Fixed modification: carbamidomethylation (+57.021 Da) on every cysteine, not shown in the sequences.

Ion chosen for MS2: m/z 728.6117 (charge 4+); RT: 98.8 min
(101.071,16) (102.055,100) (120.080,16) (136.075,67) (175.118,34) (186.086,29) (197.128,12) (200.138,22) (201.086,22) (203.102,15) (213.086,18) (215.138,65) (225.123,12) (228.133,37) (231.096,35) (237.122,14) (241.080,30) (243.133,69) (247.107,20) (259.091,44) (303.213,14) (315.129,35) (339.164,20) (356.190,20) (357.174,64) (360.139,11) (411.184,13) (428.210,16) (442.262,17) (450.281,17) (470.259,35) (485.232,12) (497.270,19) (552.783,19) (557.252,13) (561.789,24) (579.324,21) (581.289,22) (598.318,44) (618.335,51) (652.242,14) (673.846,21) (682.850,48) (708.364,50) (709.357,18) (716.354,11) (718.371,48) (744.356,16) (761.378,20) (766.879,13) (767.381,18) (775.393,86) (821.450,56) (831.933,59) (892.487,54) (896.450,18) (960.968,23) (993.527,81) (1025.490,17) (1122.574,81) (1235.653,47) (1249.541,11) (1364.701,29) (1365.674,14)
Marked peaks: 101.07 imm. Q, 102.06 imm. E, 120.08 imm. F, 136.08 imm. Y, 175.12 y(1), 186.09 internal-NA, 200.14 internal-NL-CO, 201.09 internal-AE, 203.10 internal-TE-CO, 213.09 internal-TE-H2O, 215.14 a(2), 225.12 b(2)-H2O, 228.13 internal-NL, 231.10 internal-TE, 241.08 internal-EE-H2O, 243.13 b(2), 259.09 internal-EE, 303.21 y(2), 315.13 internal-NAE, 339.16 b(3)-H2O, 356.19 internal-NLQ, 357.17 b(3), 360.14 internal-TEE, 428.21 internal-ELNA, 442.26 a(4), 450.28 y(3), 470.26 b(4), 485.23 internal-ENLQ, 497.27 y(8)++, 552.78 y(9)-H2O++, 561.79 y(9)++, 579.32 y(4), 581.29 b(5)-NH3, 598.32 b(5), 618.34 y(10)++, 673.85 y(11)-H2O++, 682.85 y(11)++, 708.36 y(5), 709.36 y(12)-H2O++, 718.37 y(12)++, 744.36 b(6)-NH3, 761.38 b(6), 766.88 y(13)-NH3++, 767.38 y(13)-NH3++ 13C, 775.39 y(13)++, 821.45 y(6), 831.93 y(14)++, 892.49 y(7), 896.45 y(15)++, 960.97 y(16)++, 993.53 y(8), 1025.49 y(17)++, 1122.57 y(9), 1235.65 y(10), 1249.54 b(10), 1364.70 y(11)
Leading candidate: LENLQYTEEELNAEIETAIEEFKR 99%
PTMs: none
Molecular formula: C127H199N31O47
Share of listed intensity explained: 95%
Cleavages seen: 22 of 23

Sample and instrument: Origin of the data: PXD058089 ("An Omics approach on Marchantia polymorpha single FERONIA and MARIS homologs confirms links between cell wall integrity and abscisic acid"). Sample origin: Marchantia polymorpha. Conditions of this sample: run type: fraction series; material: thallus with rhizoids; pooled conditions: Tak-1, Tak-2, Mpfer-1, Mpmri-1; extract: strong cation exchange fractionation; fraction: SCX fraction 8. Proteins were cut into peptides with trypsin. MS/MS on Q Exactive Plus, fragmentation by HCD.